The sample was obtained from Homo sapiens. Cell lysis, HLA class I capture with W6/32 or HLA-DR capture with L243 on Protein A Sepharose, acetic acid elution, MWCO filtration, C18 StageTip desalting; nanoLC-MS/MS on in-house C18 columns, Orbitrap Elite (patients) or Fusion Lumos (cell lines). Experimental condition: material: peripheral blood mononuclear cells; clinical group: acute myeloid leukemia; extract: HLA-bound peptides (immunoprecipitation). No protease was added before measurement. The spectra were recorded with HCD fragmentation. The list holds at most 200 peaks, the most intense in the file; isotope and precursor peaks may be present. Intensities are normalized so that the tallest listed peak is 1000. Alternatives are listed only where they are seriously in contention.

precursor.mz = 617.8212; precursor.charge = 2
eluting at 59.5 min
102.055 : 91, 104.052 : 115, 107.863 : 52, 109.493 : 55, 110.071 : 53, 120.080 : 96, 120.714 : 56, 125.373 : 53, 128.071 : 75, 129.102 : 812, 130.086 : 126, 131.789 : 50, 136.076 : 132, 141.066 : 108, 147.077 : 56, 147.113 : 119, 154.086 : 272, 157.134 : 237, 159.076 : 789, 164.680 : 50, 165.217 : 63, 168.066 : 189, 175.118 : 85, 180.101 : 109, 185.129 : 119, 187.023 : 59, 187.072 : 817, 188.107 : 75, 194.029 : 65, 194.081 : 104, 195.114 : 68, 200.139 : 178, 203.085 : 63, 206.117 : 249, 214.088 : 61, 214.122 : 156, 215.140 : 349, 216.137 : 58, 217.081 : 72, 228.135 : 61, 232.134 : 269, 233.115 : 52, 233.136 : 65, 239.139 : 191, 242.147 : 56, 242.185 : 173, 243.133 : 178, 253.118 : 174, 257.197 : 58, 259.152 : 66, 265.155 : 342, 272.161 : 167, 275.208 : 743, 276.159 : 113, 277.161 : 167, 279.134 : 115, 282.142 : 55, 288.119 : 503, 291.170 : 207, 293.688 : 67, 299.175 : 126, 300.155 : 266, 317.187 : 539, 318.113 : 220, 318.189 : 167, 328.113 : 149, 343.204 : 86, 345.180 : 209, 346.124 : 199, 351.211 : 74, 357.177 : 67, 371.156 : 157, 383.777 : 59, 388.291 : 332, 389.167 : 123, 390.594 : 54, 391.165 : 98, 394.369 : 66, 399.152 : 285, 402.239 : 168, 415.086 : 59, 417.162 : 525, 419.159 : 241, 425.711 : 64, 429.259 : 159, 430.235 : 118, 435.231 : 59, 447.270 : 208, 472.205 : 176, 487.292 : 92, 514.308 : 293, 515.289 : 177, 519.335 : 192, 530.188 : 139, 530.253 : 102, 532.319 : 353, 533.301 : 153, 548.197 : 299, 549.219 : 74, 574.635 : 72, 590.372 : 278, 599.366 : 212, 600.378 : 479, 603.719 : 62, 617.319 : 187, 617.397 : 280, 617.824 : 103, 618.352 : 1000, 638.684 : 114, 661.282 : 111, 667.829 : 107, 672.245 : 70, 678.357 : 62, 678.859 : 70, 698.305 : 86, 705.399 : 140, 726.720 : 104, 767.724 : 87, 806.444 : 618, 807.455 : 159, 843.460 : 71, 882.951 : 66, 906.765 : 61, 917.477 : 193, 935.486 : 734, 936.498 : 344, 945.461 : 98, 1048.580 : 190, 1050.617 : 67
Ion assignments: 102.055 = imm(E) | 104.052 = imm(M) | 129.102 = y1-18 | 130.086 = y1-17 | 147.113 = y1 | 159.076 = a2 | 187.072 = b2 | 257.197 = y2-18 | 272.161 = a3 | 275.208 = y2 | 282.142 = b3-18 | 288.119 = internal TDA | 300.155 = b3 | 318.113 = internal DAM | 328.113 = internal ETD-18 | 346.124 = internal ETD | 388.291 = y3 | 417.162 = internal ETDA | 419.159 = internal TDAM | 519.335 = y4 | 530.253 = b5 | 590.372 = y5 | 617.824 = parent^2 | 698.305 = b7-18 | 705.399 = y6 | 806.444 = y7 | 917.477 = y8-18 | 935.486 = y8 | 1048.580 = y9
First choice: DAIETDAMIKK
Chance of being right: 0.99
Chemical formula: C52H91N13O19S; Monoisotopic mass: 1233.6275 Da; Precursor error: +0.3 ppm; Bonds covered: 9 of 10; From protein: Replication factor C subunit 1 (RFC1, P35251); Species: Homo sapiens; Measured neutral mass: 1233.628 Da; Stretches of unproven order: D1-A2